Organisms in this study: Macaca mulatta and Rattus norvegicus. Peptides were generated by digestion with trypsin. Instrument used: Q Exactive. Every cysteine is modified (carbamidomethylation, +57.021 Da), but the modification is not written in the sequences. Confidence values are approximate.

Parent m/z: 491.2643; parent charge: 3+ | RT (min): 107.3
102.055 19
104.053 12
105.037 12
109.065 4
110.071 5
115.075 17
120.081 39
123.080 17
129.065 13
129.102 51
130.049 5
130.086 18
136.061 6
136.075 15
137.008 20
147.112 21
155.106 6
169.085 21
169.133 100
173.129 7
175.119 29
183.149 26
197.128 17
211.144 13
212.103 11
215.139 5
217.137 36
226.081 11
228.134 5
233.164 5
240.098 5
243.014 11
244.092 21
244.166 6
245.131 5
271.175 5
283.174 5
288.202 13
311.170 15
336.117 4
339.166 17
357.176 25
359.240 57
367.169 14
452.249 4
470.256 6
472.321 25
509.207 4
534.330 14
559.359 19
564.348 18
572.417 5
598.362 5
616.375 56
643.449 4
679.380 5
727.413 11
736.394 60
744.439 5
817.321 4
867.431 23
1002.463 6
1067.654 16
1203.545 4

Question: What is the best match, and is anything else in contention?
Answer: {"ENLLEEQGSIALR": "99%"}

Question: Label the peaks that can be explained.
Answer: 102.06 a1; 175.12 y1; 226.08 b2-H2O; 244.09 b2; 271.18 y2-NH3; 288.20 y2; 339.17 b3-H2O; 357.18 b3; 359.24 y3; 452.25 b4-H2O; 470.26 b4; 472.32 y4; 559.36 y5; 598.36 y6-H2O; 616.38 y6; 727.41 y7-NH3; 736.39 parent^2+; 744.44 y7

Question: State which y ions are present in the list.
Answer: y1, y2, y3, y4, y5, y6 and y7.

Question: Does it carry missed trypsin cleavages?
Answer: None were missed.